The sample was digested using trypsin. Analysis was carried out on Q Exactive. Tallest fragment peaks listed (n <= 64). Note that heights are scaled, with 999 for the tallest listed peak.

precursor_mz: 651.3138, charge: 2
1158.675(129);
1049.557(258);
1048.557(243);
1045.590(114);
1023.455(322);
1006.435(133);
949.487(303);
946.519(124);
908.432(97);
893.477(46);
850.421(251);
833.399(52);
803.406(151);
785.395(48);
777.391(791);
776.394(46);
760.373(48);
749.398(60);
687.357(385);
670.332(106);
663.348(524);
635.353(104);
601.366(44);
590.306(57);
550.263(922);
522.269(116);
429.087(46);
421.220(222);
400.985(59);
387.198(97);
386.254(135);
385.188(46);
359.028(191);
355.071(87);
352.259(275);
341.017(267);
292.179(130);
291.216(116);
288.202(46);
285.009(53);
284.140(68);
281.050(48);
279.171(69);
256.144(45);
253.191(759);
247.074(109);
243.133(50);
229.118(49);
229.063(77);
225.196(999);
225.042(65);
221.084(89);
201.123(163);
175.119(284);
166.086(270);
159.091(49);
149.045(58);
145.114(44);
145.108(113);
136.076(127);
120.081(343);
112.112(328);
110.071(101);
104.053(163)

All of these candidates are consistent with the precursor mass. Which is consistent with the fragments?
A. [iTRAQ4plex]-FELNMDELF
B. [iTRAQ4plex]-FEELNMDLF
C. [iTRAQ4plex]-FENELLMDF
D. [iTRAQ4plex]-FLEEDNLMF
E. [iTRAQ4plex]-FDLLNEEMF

Which one? B, [iTRAQ4plex]-FEELNMDLF. Looking at matched b and y ions, we get 5 for A, 9 for B, 4 for C, 3 for D and 2 for E.

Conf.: 0.99
Ions assigned: {"166.086": "y1", "279.171": "y2", "292.179": "b1", "421.220": "b2", "550.263": "b3", "663.348": "b4", "777.391": "b5", "908.432": "b6", "1023.455": "b7", "1006.435": "b7-NH3", "522.269": "a3", "635.353": "a4", "749.398": "a5", "104.053": "Imm-M", "120.081": "Imm-F", "145.108": "cleaved tag"}